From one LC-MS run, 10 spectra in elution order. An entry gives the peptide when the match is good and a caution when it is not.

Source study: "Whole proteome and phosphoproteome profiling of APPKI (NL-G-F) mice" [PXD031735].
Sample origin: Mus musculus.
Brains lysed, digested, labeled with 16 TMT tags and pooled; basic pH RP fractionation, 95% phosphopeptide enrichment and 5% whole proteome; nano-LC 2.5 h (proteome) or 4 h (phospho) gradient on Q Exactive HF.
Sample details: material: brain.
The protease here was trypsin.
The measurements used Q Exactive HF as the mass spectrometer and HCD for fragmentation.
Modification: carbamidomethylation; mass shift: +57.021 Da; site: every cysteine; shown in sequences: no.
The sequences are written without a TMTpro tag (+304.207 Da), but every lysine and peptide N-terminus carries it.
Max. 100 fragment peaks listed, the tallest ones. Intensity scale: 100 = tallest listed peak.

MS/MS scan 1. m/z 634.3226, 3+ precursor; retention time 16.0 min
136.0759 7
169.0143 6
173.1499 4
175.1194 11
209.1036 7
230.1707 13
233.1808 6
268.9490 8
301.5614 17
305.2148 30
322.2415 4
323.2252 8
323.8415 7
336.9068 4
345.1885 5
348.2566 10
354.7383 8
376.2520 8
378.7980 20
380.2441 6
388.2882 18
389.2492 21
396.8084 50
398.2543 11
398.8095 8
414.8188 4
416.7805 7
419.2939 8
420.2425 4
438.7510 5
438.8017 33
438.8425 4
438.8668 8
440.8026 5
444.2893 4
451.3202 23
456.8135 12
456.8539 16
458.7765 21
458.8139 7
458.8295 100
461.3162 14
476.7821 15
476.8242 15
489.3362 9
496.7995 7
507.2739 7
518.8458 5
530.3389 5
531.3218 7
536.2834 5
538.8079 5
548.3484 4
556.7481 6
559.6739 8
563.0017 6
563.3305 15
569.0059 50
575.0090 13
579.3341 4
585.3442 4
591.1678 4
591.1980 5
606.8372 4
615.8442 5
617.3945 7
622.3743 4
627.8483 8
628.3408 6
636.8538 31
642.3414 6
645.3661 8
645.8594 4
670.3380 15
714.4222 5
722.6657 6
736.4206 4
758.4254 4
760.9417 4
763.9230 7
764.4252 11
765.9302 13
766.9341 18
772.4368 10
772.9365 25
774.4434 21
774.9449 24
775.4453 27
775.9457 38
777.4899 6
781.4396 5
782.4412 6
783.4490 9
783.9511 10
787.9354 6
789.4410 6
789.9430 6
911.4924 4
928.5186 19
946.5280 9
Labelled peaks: y1 +K (451.3202), y3^2 +TR (354.7383), b1 +R (461.3162), b2 +S (548.3484), y4-H3PO4 (777.4899), y4-H3PO4^2 (389.2492), y6-H2O^2 (536.2834), b2-H2O (530.3389), b2-NH3 (531.3218), b4-H3PO4 (714.4222), b6-H3PO4 (928.5186), a3 (617.3945), intact tag (305.2148)
Peptide: RSPS[Phospho]VDS[Phospho]TRK
Reliability: tentative
Runners-up: RSPS[Phospho]VDST[Phospho]RK - doubtful

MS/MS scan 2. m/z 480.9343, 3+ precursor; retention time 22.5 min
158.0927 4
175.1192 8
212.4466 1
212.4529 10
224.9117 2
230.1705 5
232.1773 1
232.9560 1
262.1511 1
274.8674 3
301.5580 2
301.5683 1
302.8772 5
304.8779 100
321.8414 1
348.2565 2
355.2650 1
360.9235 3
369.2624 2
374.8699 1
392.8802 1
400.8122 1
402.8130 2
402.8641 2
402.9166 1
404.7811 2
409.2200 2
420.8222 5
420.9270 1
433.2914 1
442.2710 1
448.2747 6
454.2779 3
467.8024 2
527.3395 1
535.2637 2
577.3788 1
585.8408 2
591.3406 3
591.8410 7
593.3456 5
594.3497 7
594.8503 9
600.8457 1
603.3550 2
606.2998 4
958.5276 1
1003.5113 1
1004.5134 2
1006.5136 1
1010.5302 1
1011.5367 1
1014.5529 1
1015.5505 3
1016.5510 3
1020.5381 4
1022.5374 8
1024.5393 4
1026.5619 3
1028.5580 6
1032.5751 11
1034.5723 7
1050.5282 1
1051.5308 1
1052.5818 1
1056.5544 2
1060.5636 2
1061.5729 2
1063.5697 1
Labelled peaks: y1 +R (175.1192), y2 +S (262.1511), y3 +F (409.2200), b1^2 +K (369.2624), b2^2 +A (404.7811), b3^2 +G (433.2914), b4 +S[Phospho] (1032.5751), y1-NH3 (158.0927), y5-H3PO4 (535.2637), y6-H3PO4 (606.2998), b4-NH3 (1015.5505), b4-H3PO4^2 (467.8024), p-H3PO4^3 (448.2747), b4-NH3 M+1 (1016.5510)
Peptide: KAGS[Phospho]FSR
Reliability: fairly confident
Modifications: phosphorylation on S4
Share of listed intensity explained: 17%
Bond coverage: 6 of 6
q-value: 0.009

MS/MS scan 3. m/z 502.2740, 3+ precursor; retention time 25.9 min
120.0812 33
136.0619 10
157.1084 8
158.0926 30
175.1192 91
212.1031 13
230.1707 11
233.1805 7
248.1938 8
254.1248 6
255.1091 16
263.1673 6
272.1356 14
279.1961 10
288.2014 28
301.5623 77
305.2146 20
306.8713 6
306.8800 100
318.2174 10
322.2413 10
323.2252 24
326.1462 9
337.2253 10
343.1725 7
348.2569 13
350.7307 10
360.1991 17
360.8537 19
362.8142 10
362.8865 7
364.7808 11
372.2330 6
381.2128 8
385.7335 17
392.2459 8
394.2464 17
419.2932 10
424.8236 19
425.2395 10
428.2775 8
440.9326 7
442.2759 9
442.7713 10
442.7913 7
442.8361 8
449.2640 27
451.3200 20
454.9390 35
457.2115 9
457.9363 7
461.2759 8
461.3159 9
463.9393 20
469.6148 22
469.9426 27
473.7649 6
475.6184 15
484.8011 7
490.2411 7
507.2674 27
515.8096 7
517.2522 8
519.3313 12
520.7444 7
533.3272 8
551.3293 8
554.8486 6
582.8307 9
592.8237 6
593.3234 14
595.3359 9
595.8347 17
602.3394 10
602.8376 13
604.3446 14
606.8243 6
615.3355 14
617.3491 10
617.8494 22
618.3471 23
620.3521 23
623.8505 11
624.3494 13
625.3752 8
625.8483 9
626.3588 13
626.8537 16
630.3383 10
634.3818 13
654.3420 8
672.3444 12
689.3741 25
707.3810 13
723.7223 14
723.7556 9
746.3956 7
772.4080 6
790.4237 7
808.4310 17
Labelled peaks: y1 +R (175.1192), y3 +AN (360.1991), y4 +F (507.2674), y5 +L (620.3521), y6 +S (707.3810), b1 +R (461.3159), y1-H2O (157.1084), y1-NH3 (158.0926), y2-NH3 (272.1356), y3-NH3 (343.1725), y4-NH3 (490.2411), y6-H2O (689.3741), y7-H3PO4 (790.4237), y8-H3PO4^2 (473.7649), b3-H3PO4^2 (350.7307), b4-H3PO4^2 (394.2464), p-H3PO4^3 (469.6148), imm. F (120.0812), intact tag (305.2146)
Peptide: RRT[Phospho]SLFANR
Reliability: leaning
Runners-up: RRTS[Phospho]LFANR - doubtful

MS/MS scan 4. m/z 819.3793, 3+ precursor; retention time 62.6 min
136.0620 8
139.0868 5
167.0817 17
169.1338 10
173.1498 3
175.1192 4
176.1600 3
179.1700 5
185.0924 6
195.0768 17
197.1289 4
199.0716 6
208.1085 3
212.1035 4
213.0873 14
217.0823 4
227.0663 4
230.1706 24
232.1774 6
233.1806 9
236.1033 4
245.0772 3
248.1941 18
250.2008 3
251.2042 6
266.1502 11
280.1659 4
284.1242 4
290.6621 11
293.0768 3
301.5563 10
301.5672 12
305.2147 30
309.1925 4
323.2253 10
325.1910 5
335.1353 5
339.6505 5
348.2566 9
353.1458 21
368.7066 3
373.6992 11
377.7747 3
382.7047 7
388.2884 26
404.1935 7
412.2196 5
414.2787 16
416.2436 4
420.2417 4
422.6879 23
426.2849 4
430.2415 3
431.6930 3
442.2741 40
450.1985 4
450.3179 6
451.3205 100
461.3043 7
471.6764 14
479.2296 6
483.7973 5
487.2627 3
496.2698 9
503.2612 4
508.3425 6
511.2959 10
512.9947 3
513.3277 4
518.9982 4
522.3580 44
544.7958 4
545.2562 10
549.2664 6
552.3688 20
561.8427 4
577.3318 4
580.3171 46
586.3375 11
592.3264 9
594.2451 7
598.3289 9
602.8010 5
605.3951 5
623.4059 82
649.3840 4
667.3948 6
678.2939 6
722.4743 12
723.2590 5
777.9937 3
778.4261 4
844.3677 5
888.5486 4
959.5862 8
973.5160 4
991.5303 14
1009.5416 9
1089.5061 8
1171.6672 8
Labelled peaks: no ion series assigned
Peptide: not identified

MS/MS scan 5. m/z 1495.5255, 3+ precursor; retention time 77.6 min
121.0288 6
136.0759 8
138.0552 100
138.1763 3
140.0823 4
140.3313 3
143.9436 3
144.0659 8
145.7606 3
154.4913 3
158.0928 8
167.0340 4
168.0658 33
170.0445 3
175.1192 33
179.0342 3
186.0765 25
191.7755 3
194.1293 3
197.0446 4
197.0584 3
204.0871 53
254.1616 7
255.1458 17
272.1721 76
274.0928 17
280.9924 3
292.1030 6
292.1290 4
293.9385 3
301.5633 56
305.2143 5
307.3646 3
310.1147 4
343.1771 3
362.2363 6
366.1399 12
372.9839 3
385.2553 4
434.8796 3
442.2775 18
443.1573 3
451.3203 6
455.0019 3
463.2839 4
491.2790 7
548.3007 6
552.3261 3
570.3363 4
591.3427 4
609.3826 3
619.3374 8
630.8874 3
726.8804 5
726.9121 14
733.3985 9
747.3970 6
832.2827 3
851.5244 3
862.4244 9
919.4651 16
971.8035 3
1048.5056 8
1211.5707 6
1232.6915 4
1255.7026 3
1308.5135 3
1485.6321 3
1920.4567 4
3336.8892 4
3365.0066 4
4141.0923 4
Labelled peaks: no ion series assigned
Peptide: no peptide assigned

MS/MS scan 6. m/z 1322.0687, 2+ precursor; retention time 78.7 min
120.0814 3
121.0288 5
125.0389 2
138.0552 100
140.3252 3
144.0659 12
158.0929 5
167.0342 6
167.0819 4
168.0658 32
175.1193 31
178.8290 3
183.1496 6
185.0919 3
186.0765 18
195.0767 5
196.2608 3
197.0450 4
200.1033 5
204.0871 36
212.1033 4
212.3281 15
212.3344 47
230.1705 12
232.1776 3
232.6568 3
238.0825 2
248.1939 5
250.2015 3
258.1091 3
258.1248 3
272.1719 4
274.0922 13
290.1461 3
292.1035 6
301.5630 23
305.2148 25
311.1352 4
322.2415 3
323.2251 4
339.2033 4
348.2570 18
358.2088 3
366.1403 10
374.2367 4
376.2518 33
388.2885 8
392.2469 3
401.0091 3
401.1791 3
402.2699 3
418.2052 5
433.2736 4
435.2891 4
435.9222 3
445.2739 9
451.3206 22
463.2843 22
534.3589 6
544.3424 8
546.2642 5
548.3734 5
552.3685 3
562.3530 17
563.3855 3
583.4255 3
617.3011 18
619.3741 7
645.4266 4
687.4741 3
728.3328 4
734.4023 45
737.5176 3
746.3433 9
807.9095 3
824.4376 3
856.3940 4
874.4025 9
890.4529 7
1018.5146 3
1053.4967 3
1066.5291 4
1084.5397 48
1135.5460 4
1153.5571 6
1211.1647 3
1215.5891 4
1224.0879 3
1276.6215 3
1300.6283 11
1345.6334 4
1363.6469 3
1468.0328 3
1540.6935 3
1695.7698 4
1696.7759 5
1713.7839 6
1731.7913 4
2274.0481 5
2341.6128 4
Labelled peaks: y1 +R (175.1193), y2 +D (290.1461), y3 +Q (418.2052), y4 +Q (546.2642), y5 +A (617.3011), y6 +E (746.3433), y7 +Q (874.4025), y9 +PI (1084.5397), b1 +A (376.2518), b2 +S (463.2843), b3 +V (562.3530), b4 +G (619.3741), b5 +D (734.4023), y1-NH3 (158.0929), y3-NH3 (401.1791), y6-H2O (728.3328), y7-H2O (856.3940), y9-H2O (1066.5291), y10-H3PO4 (1153.5571), y11-H3PO4 (1300.6283), b2-H2O (445.2739), b3-H2O (544.3424), b7-H3PO4 (890.4529), b8-H3PO4 (1018.5146), a1 (348.2570), a2 (435.2891), a3 (534.3589), int(PIQ) (339.2033), imm. F (120.0814), intact tag (305.2148)
Peptide: ASVGDS[Phospho]SQEFS[Phospho]PIQEAQQDR
Reliability: tentative
Runners-up: ASVGDSS[Phospho]QEFS[Phospho]PIQEAQQDR - tentative

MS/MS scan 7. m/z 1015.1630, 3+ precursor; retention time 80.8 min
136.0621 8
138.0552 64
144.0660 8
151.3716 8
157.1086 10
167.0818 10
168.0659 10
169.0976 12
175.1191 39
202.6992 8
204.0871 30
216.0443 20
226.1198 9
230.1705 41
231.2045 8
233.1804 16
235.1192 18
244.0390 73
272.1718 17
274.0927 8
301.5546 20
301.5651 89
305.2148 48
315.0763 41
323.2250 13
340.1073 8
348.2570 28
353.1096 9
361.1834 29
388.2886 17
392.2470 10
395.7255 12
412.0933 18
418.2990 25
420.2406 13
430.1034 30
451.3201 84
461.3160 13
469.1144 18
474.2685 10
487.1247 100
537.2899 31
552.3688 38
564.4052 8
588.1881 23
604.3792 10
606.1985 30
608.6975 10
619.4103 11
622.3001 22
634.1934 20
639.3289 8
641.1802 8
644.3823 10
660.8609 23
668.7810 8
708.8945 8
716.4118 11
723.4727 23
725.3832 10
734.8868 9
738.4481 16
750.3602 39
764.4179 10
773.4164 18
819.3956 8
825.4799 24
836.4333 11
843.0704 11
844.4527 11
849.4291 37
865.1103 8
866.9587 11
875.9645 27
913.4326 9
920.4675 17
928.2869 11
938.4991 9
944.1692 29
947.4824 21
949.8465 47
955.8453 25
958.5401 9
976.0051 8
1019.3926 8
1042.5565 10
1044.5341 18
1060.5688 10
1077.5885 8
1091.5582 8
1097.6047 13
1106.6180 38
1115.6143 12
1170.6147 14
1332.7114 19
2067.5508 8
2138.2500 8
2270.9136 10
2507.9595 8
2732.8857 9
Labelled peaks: y1 +R (175.1191), y4 +PHQ (537.2899), y6^2 +PR (395.7255), y9 +ISS (1077.5885), y12^2 +GSV (660.8609), y13^2 +E (725.3832), b1 +R (461.3160), y1-H2O (157.1086), y6-NH3 (773.4164), y8-NH3 (947.4824), y9-NH3 (1060.5688), y16-H3PO4^2 (866.9587), b3-H3PO4 (644.3823), b8-H3PO4 (1115.6143), intact tag (305.2148)
Peptide: RNS[Phospho]VGSLDS[Phospho]TIEGSVISSPRPHQR
Reliability: doubtful
Runners-up: RNS[Phospho]VGSLDST[Phospho]IEGSVISSPRPHQR - doubtful; RNSVGS[Phospho]LDS[Phospho]TIEGSVISSPRPHQR - doubtful; RNSVGS[Phospho]LDST[Phospho]IEGSVISSPRPHQR - doubtful

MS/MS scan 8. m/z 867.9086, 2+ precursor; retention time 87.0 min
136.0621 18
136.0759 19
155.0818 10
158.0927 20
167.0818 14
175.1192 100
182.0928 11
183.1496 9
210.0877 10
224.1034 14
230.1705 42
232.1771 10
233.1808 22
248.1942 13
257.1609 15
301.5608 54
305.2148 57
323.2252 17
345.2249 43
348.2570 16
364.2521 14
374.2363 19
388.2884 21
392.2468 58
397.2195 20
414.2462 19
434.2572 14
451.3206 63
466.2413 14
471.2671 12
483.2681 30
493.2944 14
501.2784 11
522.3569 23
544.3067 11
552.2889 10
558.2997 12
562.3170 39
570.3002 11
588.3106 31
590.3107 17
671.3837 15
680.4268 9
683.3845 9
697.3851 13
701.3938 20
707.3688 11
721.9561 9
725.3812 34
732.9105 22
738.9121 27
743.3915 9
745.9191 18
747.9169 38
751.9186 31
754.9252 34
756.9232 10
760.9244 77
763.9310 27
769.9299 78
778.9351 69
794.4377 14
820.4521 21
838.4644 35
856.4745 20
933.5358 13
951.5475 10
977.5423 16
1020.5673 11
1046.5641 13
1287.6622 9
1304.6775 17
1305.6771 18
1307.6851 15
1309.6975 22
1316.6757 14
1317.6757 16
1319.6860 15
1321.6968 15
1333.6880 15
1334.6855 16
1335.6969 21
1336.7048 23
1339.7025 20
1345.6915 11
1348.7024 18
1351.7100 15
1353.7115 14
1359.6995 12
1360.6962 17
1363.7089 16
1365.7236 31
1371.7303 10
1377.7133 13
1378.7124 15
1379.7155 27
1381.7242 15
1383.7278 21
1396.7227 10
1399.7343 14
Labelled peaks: y1 +R (175.1192), y3 +AV (345.2249), b1 +S (392.2468), b2 +T (493.2944), y1-NH3 (158.0927), y2-NH3 (257.1609), y4-H3PO4 (414.2462), y5-H3PO4 (501.2784), y6-H3PO4 (588.3106), y7-H3PO4 (701.3938), y9-H3PO4 (977.5423), b3-H3PO4 (562.3170), b4-H3PO4 (725.3812), b5-H3PO4 (838.4644), b6-H3PO4 (951.5475), a1 (364.2521), imm. Y (136.0759), intact tag (305.2148)
Peptide: STS[Phospho]YLLSSS[Phospho]AVR
Reliability: fairly confident
Runners-up: STS[Phospho]YLLSS[Phospho]SAVR - doubtful
Modifications: phosphorylation on S3 and phosphorylation on S9
Share of listed intensity explained: 25%
Bond coverage: 4 of 11

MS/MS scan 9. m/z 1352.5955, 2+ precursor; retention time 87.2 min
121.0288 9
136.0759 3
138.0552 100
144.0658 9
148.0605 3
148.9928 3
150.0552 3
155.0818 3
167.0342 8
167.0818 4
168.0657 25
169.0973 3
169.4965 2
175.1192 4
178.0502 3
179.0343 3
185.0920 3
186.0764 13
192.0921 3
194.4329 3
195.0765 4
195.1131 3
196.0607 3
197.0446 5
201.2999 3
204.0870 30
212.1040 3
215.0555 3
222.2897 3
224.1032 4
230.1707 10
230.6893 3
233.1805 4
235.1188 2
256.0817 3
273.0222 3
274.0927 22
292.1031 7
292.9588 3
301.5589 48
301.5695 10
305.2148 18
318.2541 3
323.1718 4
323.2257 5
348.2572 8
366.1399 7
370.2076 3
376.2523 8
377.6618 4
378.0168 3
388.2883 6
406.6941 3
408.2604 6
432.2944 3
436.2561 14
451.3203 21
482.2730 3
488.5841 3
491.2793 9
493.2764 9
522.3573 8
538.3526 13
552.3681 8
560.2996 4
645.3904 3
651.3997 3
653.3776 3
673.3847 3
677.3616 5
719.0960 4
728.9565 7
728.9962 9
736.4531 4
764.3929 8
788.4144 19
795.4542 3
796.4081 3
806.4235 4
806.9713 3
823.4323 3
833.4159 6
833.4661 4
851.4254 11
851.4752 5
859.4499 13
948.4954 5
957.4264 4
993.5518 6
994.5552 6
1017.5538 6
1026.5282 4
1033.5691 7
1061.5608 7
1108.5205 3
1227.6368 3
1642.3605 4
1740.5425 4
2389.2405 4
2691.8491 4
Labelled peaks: no ion series assigned
Peptide: none found

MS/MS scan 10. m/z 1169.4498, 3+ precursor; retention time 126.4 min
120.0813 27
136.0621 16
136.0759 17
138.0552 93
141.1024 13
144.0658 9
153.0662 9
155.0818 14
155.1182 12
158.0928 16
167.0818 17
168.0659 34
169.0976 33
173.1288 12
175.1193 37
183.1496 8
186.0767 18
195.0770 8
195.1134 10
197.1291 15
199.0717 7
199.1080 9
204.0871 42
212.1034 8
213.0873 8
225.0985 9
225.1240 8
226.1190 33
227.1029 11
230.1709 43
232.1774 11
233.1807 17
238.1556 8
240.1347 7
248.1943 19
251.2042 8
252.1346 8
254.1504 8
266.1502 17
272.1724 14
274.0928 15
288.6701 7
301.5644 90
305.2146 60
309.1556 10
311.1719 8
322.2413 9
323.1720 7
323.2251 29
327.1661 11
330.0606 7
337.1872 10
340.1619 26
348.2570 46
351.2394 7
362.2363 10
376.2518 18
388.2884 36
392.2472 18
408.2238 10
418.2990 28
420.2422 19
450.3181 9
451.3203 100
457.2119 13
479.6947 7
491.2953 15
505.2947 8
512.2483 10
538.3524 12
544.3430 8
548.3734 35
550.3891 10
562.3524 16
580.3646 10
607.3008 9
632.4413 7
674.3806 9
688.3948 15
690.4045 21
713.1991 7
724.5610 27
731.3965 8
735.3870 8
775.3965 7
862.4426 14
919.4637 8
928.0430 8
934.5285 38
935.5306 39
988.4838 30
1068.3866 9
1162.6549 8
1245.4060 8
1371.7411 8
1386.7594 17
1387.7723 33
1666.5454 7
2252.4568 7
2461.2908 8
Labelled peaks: no ion series assigned
Peptide: no reliable match